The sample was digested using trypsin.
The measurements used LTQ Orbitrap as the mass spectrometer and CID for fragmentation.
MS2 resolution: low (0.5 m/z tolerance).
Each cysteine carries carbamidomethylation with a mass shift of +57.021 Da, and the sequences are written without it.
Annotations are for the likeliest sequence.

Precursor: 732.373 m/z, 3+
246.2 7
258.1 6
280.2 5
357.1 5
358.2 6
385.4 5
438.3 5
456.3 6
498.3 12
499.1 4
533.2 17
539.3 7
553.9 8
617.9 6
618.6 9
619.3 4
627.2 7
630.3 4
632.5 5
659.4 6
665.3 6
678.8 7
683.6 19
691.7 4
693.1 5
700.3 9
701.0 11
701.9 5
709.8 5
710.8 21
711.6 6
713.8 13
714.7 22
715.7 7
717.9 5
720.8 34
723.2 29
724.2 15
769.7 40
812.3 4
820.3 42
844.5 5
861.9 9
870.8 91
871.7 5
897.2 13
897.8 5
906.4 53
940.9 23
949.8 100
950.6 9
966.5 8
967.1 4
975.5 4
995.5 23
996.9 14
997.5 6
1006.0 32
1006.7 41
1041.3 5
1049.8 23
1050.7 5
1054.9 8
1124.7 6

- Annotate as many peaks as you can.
  246.2	y2 +AR
632.5	y6
995.5	y9 +PEH
498.3	y9^2
1124.7	y10 +E
683.6	y12^2 +LQ
769.7	y14^2 +AT
820.3	y15^2 +T
870.8	y16^2 +T
906.4	y17^2 +A
949.8	y18^2 +S
1006.0	y19^2 +I
1049.8	y20^2 +S
700.3	y20^3
456.3	b5
713.8	b14^2
975.5	b19^2
358.2	y3-NH3
897.2	y17-H2O^2
280.2	b3-H2O
438.3	b5-H2O
539.3	b6-H2O

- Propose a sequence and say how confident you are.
  PSISATTATLQEPEHGLSEAR
ID confidence: very strong

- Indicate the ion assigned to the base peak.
  The peak at m/z 949.8 comes from y18^2, that is, the last 18 residues (SATTATLQEPEHGLSEAR), charge 2+.

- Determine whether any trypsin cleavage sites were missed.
  No missed cleavages.

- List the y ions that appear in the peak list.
  y2, y6, y9, y10, y12, y14, y15, y16, y17, y18, y19 and y20.

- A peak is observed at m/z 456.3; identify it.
  Ion b5 is the peak at m/z 456.3: the first 5 residues (PSISA), charge 1+.